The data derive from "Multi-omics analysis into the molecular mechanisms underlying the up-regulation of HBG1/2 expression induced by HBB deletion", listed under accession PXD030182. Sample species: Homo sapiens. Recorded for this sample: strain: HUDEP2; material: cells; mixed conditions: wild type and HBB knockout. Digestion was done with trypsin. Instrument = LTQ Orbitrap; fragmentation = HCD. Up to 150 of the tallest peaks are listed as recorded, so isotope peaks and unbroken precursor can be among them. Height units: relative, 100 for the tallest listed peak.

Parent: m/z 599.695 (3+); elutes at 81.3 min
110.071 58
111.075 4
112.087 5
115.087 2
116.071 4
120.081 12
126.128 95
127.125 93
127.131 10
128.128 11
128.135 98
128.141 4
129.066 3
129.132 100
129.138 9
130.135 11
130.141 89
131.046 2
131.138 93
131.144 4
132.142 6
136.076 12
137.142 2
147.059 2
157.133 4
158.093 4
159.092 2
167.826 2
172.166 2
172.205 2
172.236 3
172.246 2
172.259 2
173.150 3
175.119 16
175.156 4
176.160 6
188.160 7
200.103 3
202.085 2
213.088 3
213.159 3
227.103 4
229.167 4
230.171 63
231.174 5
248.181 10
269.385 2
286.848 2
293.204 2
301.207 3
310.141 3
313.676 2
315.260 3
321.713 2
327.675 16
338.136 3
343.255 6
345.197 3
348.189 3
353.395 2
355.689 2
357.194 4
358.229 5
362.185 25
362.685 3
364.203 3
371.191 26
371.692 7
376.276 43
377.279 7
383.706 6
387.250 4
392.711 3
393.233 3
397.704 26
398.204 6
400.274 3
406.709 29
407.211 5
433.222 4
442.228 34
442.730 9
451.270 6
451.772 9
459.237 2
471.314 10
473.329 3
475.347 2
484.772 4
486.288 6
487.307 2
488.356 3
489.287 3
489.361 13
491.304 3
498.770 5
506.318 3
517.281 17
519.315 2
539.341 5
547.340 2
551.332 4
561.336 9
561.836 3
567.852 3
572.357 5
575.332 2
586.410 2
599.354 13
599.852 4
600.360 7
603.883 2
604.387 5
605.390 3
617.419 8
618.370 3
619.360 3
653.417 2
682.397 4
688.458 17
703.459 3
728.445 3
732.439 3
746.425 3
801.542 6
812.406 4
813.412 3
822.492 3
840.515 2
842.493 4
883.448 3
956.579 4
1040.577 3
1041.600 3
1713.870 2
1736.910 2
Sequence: [TMT6plex]-DTAHSAALLAQLK[TMT6plex]
Certainty: 0.99
Alternatives: none
PTMs: a TMT 6/10/11-plex tag on the N-terminus and a TMT 6/10/11-plex tag on K13; Monoisotopic mass: 1796.0562 Da; Bonds covered: 11 of 12; Precursor neutral mass: 1796.063 Da; Residues whose order the peaks leave open: T2-A3
Fragment ions:
mz,ion
110.071,immonium H
111.075,immonium H isotope
126.128,tag reporter
127.125,tag reporter
127.131,tag reporter
128.128,tag reporter
128.135,tag reporter
128.141,tag reporter
129.132,tag reporter
129.138,tag reporter
130.135,tag reporter
130.141,tag reporter
131.138,tag reporter
131.144,tag reporter
132.142,tag reporter isotope
200.103,AQ internal
230.171,tag ion
231.174,tag ion isotope
327.675,b4++
345.197,b1
362.185,b5-H2O++
362.685,b5-H2O++ isotope
371.191,b5++
371.692,b5++ isotope
376.276,y1
377.279,y1 isotope
397.704,b6-H2O++
398.204,b6-H2O++ isotope
406.709,b6++
407.211,b6++ isotope
433.222,b7-H2O++
442.228,b7++
442.730,b7++ isotope
489.287,a3
489.361,y2
498.770,b8++
517.281,b3
617.419,y3
688.458,y4
801.542,y5
812.406,b6
813.412,b6 isotope
883.448,b7